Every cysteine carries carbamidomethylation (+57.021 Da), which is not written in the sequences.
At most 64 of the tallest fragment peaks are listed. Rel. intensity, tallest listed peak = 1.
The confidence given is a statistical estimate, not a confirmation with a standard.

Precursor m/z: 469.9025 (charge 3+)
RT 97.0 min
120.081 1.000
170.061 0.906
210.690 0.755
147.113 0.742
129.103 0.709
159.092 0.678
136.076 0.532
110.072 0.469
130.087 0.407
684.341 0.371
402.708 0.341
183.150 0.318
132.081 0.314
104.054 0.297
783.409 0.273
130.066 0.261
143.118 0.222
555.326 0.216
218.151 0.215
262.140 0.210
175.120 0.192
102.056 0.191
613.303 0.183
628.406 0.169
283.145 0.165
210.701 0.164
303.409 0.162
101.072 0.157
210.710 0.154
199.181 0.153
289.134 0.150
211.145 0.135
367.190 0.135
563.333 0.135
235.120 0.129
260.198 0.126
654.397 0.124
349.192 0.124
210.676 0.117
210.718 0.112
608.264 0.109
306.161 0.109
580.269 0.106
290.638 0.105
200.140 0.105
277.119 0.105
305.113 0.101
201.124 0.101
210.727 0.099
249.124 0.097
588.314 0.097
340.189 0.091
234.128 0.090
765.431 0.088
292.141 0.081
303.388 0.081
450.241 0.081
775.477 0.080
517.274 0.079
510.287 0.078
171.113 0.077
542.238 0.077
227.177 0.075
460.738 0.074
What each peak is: immonium F at 120.081; y1 at 147.113; y1-18 at 129.103; immonium W at 159.092; immonium Y at 136.076; immonium H at 110.072; y1-17 at 130.087; y6 at 684.341; immonium M at 104.054; y7 at 783.409; y2 at 218.151; y5 at 613.303; y3 at 349.192; a2 at 306.161; y2-18 at 200.140; y2-17 at 201.124; GPH internal at 292.141; y4 at 450.241; y8^2+ at 460.738
Best hit: WFGPHVAYTMAK (prob. 99%)
Modified residues: none | Formula: C68H94N16O15S | Theoretical neutral mass: 1406.6805 Da | Precursor error: +3.6 ppm | Explained intensity: 45% | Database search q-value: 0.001 | Source protein: Hydroxysteroid dehydrogenase-like protein 2 (Hsdl2, Q9VB10) | Residues: 160-171 | Measured neutral mass: 1406.686 Da

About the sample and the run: Sample species: Drosophila melanogaster. The peptides result from digestion with trypsin. Tandem mass spectra were obtained by HCD.